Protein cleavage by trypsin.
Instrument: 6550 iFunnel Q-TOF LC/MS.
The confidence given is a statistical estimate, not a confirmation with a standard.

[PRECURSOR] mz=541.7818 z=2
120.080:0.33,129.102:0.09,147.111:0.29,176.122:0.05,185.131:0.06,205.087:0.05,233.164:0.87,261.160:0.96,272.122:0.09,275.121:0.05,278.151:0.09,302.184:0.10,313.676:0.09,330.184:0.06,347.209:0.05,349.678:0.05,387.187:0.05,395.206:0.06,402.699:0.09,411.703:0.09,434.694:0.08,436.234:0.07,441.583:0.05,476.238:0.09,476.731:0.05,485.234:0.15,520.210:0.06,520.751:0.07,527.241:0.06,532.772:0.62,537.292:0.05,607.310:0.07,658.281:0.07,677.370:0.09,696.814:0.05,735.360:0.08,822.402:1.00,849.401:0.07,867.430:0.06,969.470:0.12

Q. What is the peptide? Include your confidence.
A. {"LFSQETVMK": "99%"}

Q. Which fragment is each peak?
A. 120.080 [imm(F)]; 129.102 [y1-H2O]; 147.111 [y1]; 233.164 [a2]; 261.160 [b2]; 278.151 [y2]; 330.184 [b3-H2O]; 402.699 [y7-H2O^2]; 411.703 [y7^2]; 476.238 [y8-H2O^2]; 476.731 [y8-NH3^2]; 485.234 [y8^2]; 532.772 [p-H2O^2]; 607.310 [y5]; 735.360 [y6]; 822.402 [y7]; 969.470 [y8]

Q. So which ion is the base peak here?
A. The annotation at m/z 822.402 is y7, which stands for the last 7 residues (SQETVMK), charge 1+.

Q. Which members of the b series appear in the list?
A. b2.

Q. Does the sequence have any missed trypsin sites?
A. None were missed.

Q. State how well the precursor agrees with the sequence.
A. Referenced to the computed m/z of 541.7812, the error is +1.2 ppm.